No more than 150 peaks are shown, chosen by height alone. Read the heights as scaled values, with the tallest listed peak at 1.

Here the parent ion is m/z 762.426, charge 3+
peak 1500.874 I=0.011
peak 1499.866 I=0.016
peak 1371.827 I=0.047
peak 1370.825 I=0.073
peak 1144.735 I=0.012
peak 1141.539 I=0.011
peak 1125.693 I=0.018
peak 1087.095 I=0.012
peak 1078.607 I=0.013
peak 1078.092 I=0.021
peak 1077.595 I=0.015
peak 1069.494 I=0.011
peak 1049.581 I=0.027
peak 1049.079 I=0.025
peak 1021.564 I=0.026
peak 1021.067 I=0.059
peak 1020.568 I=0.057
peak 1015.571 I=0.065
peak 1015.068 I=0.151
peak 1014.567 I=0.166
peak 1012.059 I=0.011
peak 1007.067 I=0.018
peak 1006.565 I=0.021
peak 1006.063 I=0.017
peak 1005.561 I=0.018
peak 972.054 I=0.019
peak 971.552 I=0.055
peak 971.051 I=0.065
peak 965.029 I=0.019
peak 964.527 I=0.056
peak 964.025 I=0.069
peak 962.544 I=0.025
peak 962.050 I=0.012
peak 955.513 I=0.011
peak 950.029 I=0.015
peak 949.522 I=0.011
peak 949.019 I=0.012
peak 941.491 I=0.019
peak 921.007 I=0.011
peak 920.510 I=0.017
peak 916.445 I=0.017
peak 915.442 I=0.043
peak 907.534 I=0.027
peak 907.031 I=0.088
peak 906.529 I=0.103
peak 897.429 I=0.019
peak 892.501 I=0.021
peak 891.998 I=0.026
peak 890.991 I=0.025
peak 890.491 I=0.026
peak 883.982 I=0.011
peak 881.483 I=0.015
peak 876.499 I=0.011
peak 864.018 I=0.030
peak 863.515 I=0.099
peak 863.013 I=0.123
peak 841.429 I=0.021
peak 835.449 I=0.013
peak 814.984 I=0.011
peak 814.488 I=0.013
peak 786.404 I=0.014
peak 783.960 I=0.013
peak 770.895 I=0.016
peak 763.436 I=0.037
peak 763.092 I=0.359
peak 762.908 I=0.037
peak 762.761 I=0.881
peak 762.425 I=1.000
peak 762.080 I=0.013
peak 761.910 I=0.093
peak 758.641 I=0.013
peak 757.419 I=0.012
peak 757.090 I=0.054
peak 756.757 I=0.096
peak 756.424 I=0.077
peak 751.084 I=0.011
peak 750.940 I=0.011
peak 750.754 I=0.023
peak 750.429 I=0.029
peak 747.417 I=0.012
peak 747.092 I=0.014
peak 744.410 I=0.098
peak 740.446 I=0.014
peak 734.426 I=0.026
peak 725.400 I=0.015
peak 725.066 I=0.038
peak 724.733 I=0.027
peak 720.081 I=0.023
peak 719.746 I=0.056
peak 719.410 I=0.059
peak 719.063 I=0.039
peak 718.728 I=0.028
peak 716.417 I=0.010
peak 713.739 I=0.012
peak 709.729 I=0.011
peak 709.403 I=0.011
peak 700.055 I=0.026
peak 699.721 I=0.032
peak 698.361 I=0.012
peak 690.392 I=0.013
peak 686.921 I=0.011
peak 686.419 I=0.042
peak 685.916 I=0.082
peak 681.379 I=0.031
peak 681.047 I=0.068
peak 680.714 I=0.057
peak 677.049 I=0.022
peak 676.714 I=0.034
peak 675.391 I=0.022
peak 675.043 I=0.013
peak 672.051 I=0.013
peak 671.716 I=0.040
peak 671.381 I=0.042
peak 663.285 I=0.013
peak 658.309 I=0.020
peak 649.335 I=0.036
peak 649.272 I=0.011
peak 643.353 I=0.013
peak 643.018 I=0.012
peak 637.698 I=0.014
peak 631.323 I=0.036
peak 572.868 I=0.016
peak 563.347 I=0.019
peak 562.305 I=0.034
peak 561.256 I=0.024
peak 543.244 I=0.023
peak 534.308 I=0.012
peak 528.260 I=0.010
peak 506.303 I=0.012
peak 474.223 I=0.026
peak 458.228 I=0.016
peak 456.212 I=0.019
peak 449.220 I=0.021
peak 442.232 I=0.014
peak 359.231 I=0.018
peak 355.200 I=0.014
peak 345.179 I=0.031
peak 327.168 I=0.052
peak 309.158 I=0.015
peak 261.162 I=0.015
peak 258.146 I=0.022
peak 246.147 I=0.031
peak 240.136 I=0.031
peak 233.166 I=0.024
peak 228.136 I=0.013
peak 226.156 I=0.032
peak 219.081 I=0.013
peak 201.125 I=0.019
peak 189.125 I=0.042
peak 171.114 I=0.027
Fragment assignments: 762.43 -> precursor^3; 762.76 -> precursor^3+i; 763.09 -> precursor^3+2i; 1014.57 -> y18^2; 1015.07 -> y18^2+i; 863.01 -> y15^2; 906.53 -> y16^2; 863.52 -> y15^2+i; 756.76 -> precursor-H2O^3+i; 907.03 -> y16^2+i; 685.92 -> y12^2; 756.42 -> precursor-H2O^3; 1370.83 -> y12; 964.03 -> b16^2; 971.05 -> y17^2; 1015.57 -> y18^2+2i; 719.41 -> y19^3; 1021.07 -> b17^2+i; 1020.57 -> b17^2; 964.53 -> b16^2+i; 719.75 -> y19^3+i; 971.55 -> y17^2+i; 757.09 -> precursor-H2O^3+2i; 327.17 -> b3-H2O; 1371.83 -> y12+i; 915.44 -> b8; 686.42 -> y12^2+i; 189.13 -> y2; 676.71 -> y18^3; 226.16 -> internal PK; 240.14 -> b2-H2O; 345.18 -> b3; 246.15 -> y3; 864.02 -> y15^2+2i; 907.53 -> y16^2+2i; 171.11 -> y2-H2O; 1049.58 -> b18^2+i; 474.22 -> b4; 1021.56 -> b17^2+2i; 890.49 -> b15^2; 890.99 -> b15^2+i; 962.54 -> y17-NH3^2; 1049.08 -> b18^2; 561.26 -> b5; 233.17 -> internal LF-CO; 720.08 -> y19^3+2i; 543.24 -> b5-H2O; 258.15 -> b2; 677.05 -> y18^3+i; 1078.09 -> b19^2+i; 1006.57 -> y18-H2O^2+2i; 449.22 -> b8-H2O^2; 658.31 -> b6; 972.05 -> y17^2+2i; 456.21 -> b4-H2O; 965.03 -> b16^2+2i; 1007.07 -> y18-H2O^2+3i; 1005.56 -> y18-H2O^2; 359.23 -> y4; 1006.06 -> y18-H2O^2+i; 916.45 -> b8+i; 458.23 -> b8^2; 1499.87 -> y13; 572.87 -> y10^2; 261.16 -> internal LF; 881.48 -> b15-H2O^2; 1077.60 -> b19^2; 786.40 -> b7; 442.23 -> internal ESPK; 355.20 -> internal PKE; 228.14 -> y3-H2O; 814.49 -> y14^2; 757.42 -> precursor-H2O^3+3i; 962.05 -> y17-H2O^2; 1144.74 -> y10; 506.30 -> y5; 1012.06 -> b17-NH3^2; 1141.54 -> b10; 686.92 -> y12^2+2i; 955.51 -> b16-NH3^2; 1500.87 -> y13+i; 814.98 -> y14^2+i
Putative peptide: [Acetyl]-SKSESPKEPEQLRKLFIGGL
Probability correct: 99%
Modifications: acetylation on the N-terminus | Calculated monoisotopic mass: 2284.2427 Da | Share of listed intensity explained: 77% | Backbone bonds with an ion: 14 of 19 | Order not fixed by the main ion series: P9-E10, Q11-L15

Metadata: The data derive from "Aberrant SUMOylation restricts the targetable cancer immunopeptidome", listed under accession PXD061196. The sample derives from Homo sapiens. Recorded for this sample: strain: Karpas-1106P; material: cells (cell line); health: primary mediastinal large B-cell lymphoma; extract: HLA class-I bound peptides (W6/32 immunopurification). The workflow contained no protease digestion step. The measurements used Q Exactive as the mass spectrometer and HCD for fragmentation.